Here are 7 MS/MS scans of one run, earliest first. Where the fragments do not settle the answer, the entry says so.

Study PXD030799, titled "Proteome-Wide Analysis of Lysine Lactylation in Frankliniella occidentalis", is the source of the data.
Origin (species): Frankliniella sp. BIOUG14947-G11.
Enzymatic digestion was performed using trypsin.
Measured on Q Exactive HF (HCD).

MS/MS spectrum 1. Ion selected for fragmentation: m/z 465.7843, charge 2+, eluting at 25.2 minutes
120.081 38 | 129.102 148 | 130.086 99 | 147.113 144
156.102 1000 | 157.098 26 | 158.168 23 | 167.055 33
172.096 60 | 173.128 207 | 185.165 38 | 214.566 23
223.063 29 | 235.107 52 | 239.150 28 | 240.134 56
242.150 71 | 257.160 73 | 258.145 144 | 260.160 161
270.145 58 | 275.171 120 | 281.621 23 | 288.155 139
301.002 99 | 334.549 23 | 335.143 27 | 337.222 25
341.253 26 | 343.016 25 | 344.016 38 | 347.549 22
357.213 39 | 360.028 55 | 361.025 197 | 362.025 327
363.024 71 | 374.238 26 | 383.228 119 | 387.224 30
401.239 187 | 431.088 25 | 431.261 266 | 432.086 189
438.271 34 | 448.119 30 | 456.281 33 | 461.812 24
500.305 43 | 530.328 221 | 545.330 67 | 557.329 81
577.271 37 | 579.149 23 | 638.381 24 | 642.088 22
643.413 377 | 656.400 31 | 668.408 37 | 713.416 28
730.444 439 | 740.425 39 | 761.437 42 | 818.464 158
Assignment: K(+72.02)SLVGVQK - 90%
PTMs: lactylation on K1
Matched peaks:
129.10,y1-18
130.09,y1-17
147.11,y1
157.10,internal-VG
173.13,a1
257.16,y2-18
258.15,y2-17
260.16,a2
270.15,b2-18
275.17,y2
288.16,b2
357.21,y3-17
374.24,y3
383.23,b3-18
401.24,b3
431.26,y4
500.31,b4
530.33,y5
557.33,b5
638.38,b6-18
643.41,y6
656.40,b6
713.42,y7-17
730.44,y7

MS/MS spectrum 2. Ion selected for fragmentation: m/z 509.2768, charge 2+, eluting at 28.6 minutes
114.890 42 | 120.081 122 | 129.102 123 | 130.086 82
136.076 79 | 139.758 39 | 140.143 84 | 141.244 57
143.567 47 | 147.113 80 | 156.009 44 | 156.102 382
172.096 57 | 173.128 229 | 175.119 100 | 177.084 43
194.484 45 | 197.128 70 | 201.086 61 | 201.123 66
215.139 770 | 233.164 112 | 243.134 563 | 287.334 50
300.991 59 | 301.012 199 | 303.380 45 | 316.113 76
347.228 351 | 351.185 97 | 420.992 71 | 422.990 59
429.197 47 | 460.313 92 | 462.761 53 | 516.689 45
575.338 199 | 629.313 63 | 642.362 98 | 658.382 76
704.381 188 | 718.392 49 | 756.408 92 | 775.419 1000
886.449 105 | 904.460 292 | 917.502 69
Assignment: LEAEDIK(+72.02)K - 90%
PTMs: lactylation on K7
Matched peaks:
129.10,y1-18
130.09,y1-17
147.11,y1
201.09,internal-EA
215.14,a2
243.13,b2
316.11,internal-AED
347.23,y2
429.20,internal-AEDI
460.31,y3
575.34,y4
704.38,y5
775.42,y6
886.45,y7-18
904.46,y7

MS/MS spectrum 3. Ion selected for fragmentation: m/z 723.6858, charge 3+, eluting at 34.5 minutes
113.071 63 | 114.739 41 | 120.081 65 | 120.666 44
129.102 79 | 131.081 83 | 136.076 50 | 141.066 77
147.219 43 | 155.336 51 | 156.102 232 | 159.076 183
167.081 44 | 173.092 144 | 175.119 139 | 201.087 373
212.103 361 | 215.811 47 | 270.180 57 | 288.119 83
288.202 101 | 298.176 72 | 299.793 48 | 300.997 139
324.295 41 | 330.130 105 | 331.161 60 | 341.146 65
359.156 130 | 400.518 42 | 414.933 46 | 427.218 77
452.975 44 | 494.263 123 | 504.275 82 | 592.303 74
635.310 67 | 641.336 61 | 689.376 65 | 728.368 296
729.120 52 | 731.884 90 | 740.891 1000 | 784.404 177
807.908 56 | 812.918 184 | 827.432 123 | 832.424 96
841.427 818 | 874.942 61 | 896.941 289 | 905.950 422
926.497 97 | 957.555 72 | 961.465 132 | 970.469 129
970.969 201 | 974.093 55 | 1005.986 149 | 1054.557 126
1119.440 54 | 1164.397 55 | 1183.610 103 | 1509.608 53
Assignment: ASAEEGGSPK(+72.02)EQVVSHSELR - 90%
PTMs: lactylation on K10
Matched peaks:
131.08,a2
141.07,b2-18
159.08,b2
173.09,internal-AE-28
175.12,y1
201.09,internal-AE
212.10,b3-18
270.18,internal-PK(+72.02)-28
288.12,internal-SAE
288.20,y2
298.18,internal-PK(+72.02)
330.13,internal-AEE
331.16,a4
341.15,b4-18
359.16,b4
427.22,internal-PK(+72.02)E
504.28,y4
592.30,y10^2
641.34,y5
728.37,y6
731.88,y12-18^2
740.89,y12^2
784.40,y13^2
812.92,y14^2
827.43,y7
832.42,y15-18^2
841.43,y15^2
896.94,y16-18^2
905.95,y16^2
926.50,y8
961.47,y17-18^2
970.47,y17^2
970.97,y17^2 M+1
1005.99,y18^2
1054.56,y9
1183.61,y10

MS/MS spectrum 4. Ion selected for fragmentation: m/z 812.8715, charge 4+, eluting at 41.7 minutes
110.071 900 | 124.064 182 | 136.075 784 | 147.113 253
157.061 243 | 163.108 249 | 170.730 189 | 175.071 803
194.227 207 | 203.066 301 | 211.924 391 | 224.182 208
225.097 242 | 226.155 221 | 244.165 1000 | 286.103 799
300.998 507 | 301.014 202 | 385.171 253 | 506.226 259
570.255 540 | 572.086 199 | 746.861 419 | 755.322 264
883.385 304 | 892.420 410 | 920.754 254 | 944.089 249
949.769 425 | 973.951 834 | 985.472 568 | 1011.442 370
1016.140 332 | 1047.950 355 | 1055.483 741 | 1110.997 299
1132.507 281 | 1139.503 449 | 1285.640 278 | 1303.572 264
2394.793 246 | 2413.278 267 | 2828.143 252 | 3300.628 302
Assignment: DSTVSHQQQQQYYYQHAEVANDFDHLP - 60% / something else - 40%
Matched peaks:
110.07,H immonium
136.08,Y immonium
175.07,a2
203.07,b2
225.10,internal-SH
286.10,b3-18
385.17,b4-18
506.23,b9^2
570.26,b10^2
755.32,b7
883.39,b8
1011.44,b9
1139.50,b10

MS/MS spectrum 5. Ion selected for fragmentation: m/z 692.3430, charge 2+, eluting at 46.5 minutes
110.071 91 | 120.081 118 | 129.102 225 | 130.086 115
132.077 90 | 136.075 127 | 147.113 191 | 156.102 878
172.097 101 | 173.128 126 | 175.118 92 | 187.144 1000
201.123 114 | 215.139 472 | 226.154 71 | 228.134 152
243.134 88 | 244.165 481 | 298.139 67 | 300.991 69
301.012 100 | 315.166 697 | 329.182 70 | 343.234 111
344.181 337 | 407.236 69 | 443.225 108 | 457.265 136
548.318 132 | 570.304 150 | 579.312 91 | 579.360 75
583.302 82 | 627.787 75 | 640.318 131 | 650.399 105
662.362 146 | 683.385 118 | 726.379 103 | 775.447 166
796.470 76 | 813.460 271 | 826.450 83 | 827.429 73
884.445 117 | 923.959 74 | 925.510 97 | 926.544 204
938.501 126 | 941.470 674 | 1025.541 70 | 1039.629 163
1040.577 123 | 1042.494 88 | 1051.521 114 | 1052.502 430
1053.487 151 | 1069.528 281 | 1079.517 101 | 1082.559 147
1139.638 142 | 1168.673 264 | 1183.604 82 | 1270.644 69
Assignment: NK(+72.02)QGGTFGDFIK - 90%
PTMs: lactylation on K2
Matched peaks:
120.08,F immonium
129.10,y1-18
130.09,y1-17
147.11,y1
298.14,b2-17
315.17,b2
443.23,b3
579.31,y5
726.38,y6
827.43,y7
884.45,y8
941.47,y9
1051.52,y10-18
1052.50,y10-17
1069.53,y10

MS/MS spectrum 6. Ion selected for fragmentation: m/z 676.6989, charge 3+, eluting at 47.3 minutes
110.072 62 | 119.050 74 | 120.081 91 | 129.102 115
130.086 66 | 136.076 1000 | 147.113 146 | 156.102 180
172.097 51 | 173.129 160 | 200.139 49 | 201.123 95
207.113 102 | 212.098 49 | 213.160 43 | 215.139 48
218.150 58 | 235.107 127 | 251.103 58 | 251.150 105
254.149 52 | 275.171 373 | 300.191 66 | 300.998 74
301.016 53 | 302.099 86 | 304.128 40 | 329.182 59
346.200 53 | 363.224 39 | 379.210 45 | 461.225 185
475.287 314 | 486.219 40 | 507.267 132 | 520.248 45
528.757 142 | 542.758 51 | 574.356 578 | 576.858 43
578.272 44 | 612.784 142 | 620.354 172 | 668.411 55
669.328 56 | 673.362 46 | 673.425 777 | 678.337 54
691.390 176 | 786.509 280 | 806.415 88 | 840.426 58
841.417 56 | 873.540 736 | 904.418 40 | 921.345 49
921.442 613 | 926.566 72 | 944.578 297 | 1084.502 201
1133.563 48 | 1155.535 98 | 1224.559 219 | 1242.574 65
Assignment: IHQQLADDYASLVVK(+72.02)GAK - 90%
PTMs: lactylation on K15
Matched peaks:
110.07,H immonium
129.10,y1-18
130.09,y1-17
136.08,Y immonium
147.11,y1
200.14,y2-18
201.12,y2-17
207.11,internal-YA-28
213.16,internal-LV
218.15,y2
235.11,internal-YA
251.15,b2
275.17,y3
300.19,internal-VK(+72.02)
302.10,internal-ADD
329.18,internal-K(+72.02)GA
346.20,b6^2
379.21,b3
461.23,b8^2
475.29,y4
507.27,b4
542.76,b9^2
574.36,y5
578.27,b10^2
612.78,b11-18^2
620.35,b5
669.33,b12-18^2
673.43,y6
678.34,b12^2
691.39,b6
786.51,y7
806.42,b7
873.54,y8
904.42,b8-17
921.44,b8
926.57,y9-18
944.58,y9
1084.50,b9
1155.54,b10
1224.56,b11-18
1242.57,b11

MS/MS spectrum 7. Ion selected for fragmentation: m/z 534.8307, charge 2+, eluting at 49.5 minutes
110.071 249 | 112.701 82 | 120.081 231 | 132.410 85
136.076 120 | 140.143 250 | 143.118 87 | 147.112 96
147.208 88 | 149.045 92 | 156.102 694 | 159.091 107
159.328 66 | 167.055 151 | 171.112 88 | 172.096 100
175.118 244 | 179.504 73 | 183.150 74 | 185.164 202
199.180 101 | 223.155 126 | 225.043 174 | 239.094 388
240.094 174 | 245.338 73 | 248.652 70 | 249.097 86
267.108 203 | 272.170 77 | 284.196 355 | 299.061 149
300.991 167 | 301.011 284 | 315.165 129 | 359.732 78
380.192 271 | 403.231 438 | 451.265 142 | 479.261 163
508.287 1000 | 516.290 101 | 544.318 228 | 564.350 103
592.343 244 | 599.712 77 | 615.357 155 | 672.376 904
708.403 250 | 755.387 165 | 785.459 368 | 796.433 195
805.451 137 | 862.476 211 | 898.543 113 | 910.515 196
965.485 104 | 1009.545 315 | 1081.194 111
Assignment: GLILGAGALAGR - 99%
PTMs: none
Matched peaks:
143.12,a2
171.11,b2
175.12,y1
284.20,b3
544.32,y6
564.35,b7-18
615.36,y7
672.38,y8
785.46,y9
898.54,y10